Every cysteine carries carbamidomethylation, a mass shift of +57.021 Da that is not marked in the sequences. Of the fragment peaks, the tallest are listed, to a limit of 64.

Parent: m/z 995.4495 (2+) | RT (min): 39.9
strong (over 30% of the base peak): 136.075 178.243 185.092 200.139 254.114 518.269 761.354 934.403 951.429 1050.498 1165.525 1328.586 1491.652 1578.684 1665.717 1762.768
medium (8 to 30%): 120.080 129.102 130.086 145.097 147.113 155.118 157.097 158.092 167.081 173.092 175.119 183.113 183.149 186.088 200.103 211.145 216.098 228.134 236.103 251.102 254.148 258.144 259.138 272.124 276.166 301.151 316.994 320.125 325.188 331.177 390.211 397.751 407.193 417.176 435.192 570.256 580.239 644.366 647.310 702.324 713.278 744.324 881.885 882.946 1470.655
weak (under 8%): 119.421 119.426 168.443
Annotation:
- imm. Y, 136.08
- internal PS-CO, 157.10
- y1-NH3, 158.09
- internal PS-H2O, 167.08
- y1, 175.12
- internal LP-CO, 183.15
- internal PS, 185.09
- a2, 200.14
- internal LP, 211.15
- internal NT, 216.10
- b2, 228.13
- internal SY, 251.10
- internal PSS-H2O, 254.11
- y2-NH3, 259.14
- internal PSS, 272.12
- y2, 276.17
- b3, 325.19
- y3, 390.21
- y4, 518.27
- y5, 647.31
- internal PSSYYD, 713.28
- y6-NH3, 744.32
- y6, 761.35
- y14^2, 881.89
- y7-NH3, 934.40
- y7, 951.43
- y8, 1050.50
- y9, 1165.53
- y10, 1328.59
- y11, 1491.65
- y12, 1578.68
- y13, 1665.72
- y14, 1762.77
Likeliest peptide: NLPSSYYDVW(kyn)NEQNTR
P(correct): 0.90
Other candidates: n/a
Modifications: oxidation to kynurenine on W10 | Formula: C86H124N24O31 | Explained intensity: 75%

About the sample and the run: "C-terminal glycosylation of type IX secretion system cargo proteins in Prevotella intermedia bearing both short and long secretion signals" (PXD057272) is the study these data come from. In terms of species, the sample is from Prevotella intermedia ATCC 25611 = DSM 20706. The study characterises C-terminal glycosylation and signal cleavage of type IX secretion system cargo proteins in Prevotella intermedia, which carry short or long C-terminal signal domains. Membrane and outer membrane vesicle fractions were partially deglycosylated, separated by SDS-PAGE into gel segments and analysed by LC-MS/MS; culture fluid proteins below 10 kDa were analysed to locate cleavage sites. Sample conditions: strain: ATCC 25611; medium: brain-heart infusion and tryptic soy broth with hemin, vitamin K and cysteine; time: 24 h growth. The digest was prepared with trypsin. The data come from Orbitrap Fusion Lumos.